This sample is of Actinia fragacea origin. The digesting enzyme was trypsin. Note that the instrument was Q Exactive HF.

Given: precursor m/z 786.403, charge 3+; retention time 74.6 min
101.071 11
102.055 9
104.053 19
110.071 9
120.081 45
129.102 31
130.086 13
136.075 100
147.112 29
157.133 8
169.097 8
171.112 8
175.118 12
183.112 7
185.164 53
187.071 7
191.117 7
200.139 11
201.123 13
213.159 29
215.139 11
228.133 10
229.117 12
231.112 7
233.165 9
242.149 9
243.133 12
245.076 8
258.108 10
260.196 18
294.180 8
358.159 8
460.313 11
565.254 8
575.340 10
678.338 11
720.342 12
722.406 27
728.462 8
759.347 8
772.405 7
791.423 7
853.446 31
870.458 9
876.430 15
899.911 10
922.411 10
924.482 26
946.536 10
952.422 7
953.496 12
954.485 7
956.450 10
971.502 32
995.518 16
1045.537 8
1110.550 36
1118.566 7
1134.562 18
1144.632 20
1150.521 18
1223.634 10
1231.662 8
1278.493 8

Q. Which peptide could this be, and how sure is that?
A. VLSDKPTETYLDAAMFDSILK
Estimated confidence: 99%

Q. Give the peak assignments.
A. imm E (102.055), imm M (104.053), imm F (120.081), y1-H2O (129.102), y1-NH3 (130.086), imm Y (136.075), y1 (147.112), internal LS-H2O (183.112), a2 (185.164), internal DA (187.071), internal LS (201.123), b2 (213.159), internal LD (229.117), internal DAA (258.108), y2 (260.196), y4 (460.313), y5 (575.340), y6 (722.406), y7 (853.446), b8 (870.458), y8 (924.482), b9-H2O (953.496), b9 (971.502), y9 (995.518), y10 (1110.550), b10 (1134.562), y11 (1223.634)

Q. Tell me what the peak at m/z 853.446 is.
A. m/z 853.446 is due to y7, that is, the last 7 residues (MFDSILK), charge 1+.

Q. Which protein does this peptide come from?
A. Uncharacterized protein LOC116295502 (LOC116295502, A0A6P8HV56, Actinia tenebrosa), residues 113 to 133.